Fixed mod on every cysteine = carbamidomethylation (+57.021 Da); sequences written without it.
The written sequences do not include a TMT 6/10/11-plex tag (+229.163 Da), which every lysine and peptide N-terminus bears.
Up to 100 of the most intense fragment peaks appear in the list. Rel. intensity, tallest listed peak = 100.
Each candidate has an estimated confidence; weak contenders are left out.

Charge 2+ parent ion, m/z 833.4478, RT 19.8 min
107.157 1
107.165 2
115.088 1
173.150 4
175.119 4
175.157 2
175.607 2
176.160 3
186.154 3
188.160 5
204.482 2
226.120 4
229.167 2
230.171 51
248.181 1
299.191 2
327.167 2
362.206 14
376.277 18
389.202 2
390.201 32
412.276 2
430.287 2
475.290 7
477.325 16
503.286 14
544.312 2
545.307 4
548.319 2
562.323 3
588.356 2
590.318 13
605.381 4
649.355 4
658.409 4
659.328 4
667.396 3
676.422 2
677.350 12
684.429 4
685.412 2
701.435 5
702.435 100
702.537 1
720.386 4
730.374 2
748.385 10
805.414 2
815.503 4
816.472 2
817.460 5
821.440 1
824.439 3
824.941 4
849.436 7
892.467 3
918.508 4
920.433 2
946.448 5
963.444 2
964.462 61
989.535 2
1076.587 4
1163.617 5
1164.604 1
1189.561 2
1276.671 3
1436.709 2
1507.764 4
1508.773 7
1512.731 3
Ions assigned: 226.12 is PQ internal, 230.17 is cleaved tag, 327.17 is PQT internal, 362.21 is a1, 376.28 is y1, 390.20 is b1, 475.29 is a2, 477.33 is y2, 503.29 is b2, 562.32 is a3, 588.36 is y3-NH3, 590.32 is b3, 605.38 is y3, 649.36 is a4, 677.35 is b4, 684.43 is y4-H2O, 685.41 is y4-NH3, 702.44 is y4, 730.37 is b5-H2O, 748.39 is b5, 817.46 is y5, 821.44 is a6, 824.44 is precursor-H2O 2+, 824.94 is precursor-NH3 2+, 849.44 is b6, 918.51 is y6, 946.45 is b7-H2O, 964.46 is b7, 989.54 is y7, 1076.59 is y8, 1163.62 is y9, 1189.56 is b9
Likeliest peptide: CLSSATDPQTK
Certainty: secure
Elemental formula: C64[13C]8H122N16[15N]2O24S
Theoretical neutral mass: 1664.8809 Da
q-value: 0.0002
From protein: Protein transport protein Sec31A (SEC31A, O94979)
Observed mass: 1664.881 Da

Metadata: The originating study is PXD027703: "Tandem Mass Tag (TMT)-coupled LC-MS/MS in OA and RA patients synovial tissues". Taxonomy: Homo sapiens. Sample conditions: run type: fraction series; material: synovial tissue; mixed groups: rheumatoid arthritis pools and osteoarthritis pools; extract: high pH reversed-phase peptide fraction. Digestion enzyme: trypsin. Note that the data were acquired on Q Exactive with HCD fragmentation.